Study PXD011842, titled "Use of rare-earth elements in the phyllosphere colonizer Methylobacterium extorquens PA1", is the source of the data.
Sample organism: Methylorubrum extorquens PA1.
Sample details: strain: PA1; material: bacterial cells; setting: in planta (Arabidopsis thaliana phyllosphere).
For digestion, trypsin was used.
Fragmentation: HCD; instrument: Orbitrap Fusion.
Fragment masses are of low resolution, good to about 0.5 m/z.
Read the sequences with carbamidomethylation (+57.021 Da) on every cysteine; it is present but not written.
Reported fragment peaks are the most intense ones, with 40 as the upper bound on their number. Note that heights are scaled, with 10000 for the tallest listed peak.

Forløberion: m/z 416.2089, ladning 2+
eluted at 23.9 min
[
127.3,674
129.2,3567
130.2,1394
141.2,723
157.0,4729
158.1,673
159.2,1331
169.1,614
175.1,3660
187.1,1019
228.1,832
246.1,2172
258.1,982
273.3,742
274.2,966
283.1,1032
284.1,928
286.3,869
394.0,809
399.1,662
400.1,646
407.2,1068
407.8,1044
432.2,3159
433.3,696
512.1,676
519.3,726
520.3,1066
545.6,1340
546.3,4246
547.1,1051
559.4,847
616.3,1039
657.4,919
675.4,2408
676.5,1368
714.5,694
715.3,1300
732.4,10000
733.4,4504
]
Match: VGENWAR, probability 0.99
Precursor error: -0.3 ppm
Cleavages seen: 6 of 6
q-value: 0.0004
Protein: Urease subunit alpha (ureC, A0A1S1P8W5)
Neutral mass: 830.403 Da
Interpreted peaks: 129.2 -> a2, 157.0 -> b2, 159.2 -> immonium W, 175.1 -> y1, 228.1 -> y2-H2O, 246.1 -> y2, 258.1 -> a3, 286.3 -> b3, 407.2 -> precursor-H2O++, 432.2 -> y3, 433.3 -> y3 13C, 546.3 -> y4, 657.4 -> b6, 675.4 -> y5, 676.5 -> y5 13C, 714.5 -> y6-H2O, 715.3 -> y6-NH3, 732.4 -> y6, 733.4 -> y6 13C